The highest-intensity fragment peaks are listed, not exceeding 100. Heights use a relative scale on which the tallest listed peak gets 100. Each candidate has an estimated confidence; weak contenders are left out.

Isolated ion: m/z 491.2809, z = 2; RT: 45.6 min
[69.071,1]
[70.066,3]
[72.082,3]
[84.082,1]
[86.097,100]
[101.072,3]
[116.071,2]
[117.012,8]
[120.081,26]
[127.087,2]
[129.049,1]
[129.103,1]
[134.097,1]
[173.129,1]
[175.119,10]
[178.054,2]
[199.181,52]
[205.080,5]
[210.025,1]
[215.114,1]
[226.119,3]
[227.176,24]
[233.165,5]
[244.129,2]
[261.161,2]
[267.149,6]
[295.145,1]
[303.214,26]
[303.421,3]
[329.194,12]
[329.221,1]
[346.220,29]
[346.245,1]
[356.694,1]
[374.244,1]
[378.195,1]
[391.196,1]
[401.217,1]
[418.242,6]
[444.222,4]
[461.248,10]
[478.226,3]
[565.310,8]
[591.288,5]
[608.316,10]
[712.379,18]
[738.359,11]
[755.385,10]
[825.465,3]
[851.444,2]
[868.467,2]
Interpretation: ILFFDK[Carbamyl]R
Probability: 0.90
Close rivals: none in contention
PTMs: carbamylation on K6 | Calculated mass: 980.5444 Da | Intensity explained: 74% | Bonds covered: 6 of 6 | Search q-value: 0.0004 | Protein match: Methylamine utilization protein MauG (ccpA, A0A0S4KVN1) | Protein's organism: Candidatus Nitrospira
What each peak is: 86.097 immonium L/I, 120.081 immonium F, 175.119 y1, 199.181 a2, 227.176 b2, 233.165 internal LF-CO, 261.161 internal LF, 267.149 internal FF-CO, 295.145 internal FF, 329.194 y2-NH3, 346.220 y2, 374.244 b3, 378.195 y5^2, 444.222 y3-NH3, 461.248 y3, 591.288 y4-NH3, 608.316 y4, 738.359 y5-NH3, 755.385 y5, 851.444 y6-NH3, 868.467 y6

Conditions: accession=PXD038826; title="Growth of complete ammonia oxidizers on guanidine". The material is from Candidatus Nitrospira inopinata. Protein digestion was performed with trypsin. Fragmentation was carried out by HCD, with Q Exactive HF as the instrument.